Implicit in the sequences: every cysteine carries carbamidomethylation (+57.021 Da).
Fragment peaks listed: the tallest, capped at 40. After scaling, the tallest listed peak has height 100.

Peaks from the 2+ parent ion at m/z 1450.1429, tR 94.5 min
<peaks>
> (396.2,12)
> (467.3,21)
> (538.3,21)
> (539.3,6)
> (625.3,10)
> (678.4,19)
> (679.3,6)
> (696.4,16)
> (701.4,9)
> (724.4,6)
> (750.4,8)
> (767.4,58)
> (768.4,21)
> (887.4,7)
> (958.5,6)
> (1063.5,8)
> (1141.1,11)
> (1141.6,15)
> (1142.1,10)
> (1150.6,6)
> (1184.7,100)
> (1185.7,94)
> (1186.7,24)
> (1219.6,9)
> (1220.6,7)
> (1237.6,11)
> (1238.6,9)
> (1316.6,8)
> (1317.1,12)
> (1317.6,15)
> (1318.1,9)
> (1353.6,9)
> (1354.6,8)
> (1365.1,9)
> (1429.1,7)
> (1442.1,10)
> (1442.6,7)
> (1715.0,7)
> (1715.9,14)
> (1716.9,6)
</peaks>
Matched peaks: y5 (701.4), y6 (887.4), y7 (958.5), y10 (1353.6), y25²⁺ (1365.1), b3 (396.2), b4 (467.3), b5 (538.3), b6 (625.3), b7 (696.4), b8 (767.4), b11 (1063.5), b12 (1150.6), b13 (1237.6), b7-H2O (678.4), b8-NH3 (750.4), b13-H2O (1219.6), b14-H2O (1316.6), b14-NH3 (1317.6), b5+i (539.3), b8+i (768.4), b13+i (1238.6), y10+i (1354.6)
Likeliest peptide: [Carbamyl]-QSHAASAAPQASSPPDYTMAWAEYYR, high
Modified residues: carbamylation on the N-terminus
Precursor mass error: +1.5 ppm
Intensity explained: 47%
From protein: Far upstream element-binding protein 3 (FUBP3, Q96I24)
Protein's organism: Homo sapiens
Precursor neutral mass: 2898.271 Da
Order not shown by the fragments: S2-H3, P9-A11, P14-D16, Y17-M19, A22-R26

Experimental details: Origin (species): Homo sapiens. Cleaved with trypsin. Instrument: Orbitrap Fusion Lumos (fragmentation by HCD). The fragment scans are low resolution (about ±0.5 m/z).